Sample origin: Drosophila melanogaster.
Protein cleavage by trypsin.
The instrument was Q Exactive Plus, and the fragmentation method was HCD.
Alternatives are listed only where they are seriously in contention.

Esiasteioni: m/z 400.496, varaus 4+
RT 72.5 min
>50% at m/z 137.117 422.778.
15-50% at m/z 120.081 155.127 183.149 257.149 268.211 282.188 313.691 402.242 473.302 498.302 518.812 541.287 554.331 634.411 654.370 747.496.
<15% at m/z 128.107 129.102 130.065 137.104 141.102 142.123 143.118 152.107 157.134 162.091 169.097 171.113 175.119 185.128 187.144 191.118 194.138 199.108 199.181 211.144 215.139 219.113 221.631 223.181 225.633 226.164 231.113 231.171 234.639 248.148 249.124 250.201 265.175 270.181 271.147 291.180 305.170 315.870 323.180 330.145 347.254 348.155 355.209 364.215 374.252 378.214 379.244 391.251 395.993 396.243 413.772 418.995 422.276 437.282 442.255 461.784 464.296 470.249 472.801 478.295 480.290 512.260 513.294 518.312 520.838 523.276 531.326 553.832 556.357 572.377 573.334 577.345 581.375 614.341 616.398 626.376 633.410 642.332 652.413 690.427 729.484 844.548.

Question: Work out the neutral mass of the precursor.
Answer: Result 1597.955 Da; calc: (m/z − 1.00728) × 4.

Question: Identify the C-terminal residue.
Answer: That is lysine (K).

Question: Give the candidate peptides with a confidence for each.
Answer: GK(+8)EFALTPIK(+8)TELK(+8) - 0.99

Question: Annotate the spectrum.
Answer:
Imm-F	120.08
y(1)-H2O	137.12
y(1)	155.13
internal-AL-CO	157.13
b(3)(2+)	162.09
internal-TP-CO	171.11
internal-PI-CO	183.15
internal-AL	185.13
internal-LT-CO	187.14
internal-FA-CO	191.12
b(2)	194.14
internal-TP	199.11
internal-PI	211.14
internal-LT	215.14
internal-FA	219.11
y(2)-H2O	250.20
y(2)	268.21
b(5)(2+)	271.15
y(7)(3+)	282.19
b(3)-H2O	305.17
y(8)(3+)	315.87
b(3)	323.18
internal-EFA-H2O	330.15
internal-PIK(+8)	347.25
internal-EFA	348.16
y(6)(2+)	374.25
b(7)(2+)	378.21
y(3)-H2O	379.24
parent-H2O(4+)	395.99
parent-H2O(4+) isotope	396.24
y(7)-H2O(2+)	413.77
y(7)(2+)	422.78
a(4)	442.26
y(8)-H2O(2+)	464.30
b(4)	470.25
y(8)(2+)	473.30
y(4)-H2O	480.29
y(4)	498.30
a(5)	513.29
y(9)-H2O(2+)	520.84
b(5)-H2O	523.28
b(5)	541.29
y(10)-H2O(2+)	556.36
internal-PIK(+8)TE	577.35
y(5)-H2O	616.40
a(6)	626.38
y(5)	634.41
b(6)	654.37
internal-PIK(+8)TEL	690.43
y(6)-H2O	729.48
y(6)	747.50
y(7)	844.55

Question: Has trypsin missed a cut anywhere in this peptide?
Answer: Missed sites: 0.